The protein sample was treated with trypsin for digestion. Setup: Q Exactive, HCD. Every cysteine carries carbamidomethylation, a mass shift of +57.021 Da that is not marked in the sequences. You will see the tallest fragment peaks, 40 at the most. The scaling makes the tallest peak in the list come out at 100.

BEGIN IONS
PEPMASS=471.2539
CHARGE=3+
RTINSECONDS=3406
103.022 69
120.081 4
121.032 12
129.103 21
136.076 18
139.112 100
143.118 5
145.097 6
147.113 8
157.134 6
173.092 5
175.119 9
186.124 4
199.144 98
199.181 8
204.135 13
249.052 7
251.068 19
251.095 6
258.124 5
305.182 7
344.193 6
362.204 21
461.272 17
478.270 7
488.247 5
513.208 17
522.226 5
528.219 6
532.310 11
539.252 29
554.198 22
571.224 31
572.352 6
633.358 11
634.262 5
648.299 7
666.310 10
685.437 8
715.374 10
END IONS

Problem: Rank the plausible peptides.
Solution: TDKGTYLTAVGTGK, probability 99%

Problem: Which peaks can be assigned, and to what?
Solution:
y4 362.204
y1-18 129.103
imm. Y 136.076
y5 461.272
y2 204.135
y6 532.310
y7 633.358
b6 666.310
y1 147.113
y3 305.182
b6-18 648.299
y4-18 344.193
b3^2 173.092
y2-18 186.124

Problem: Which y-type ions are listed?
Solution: y1, y2, y3, y4, y5, y6 and y7.

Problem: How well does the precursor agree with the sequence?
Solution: Theoretical m/z 471.2524; mass error +3.1 ppm.

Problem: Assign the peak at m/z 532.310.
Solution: What appears at m/z 532.310 is y6, namely the last 6 residues (AVGTGK), charge 1+.

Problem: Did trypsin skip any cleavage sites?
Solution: Missed cleavages: 1; C-terminal to K3.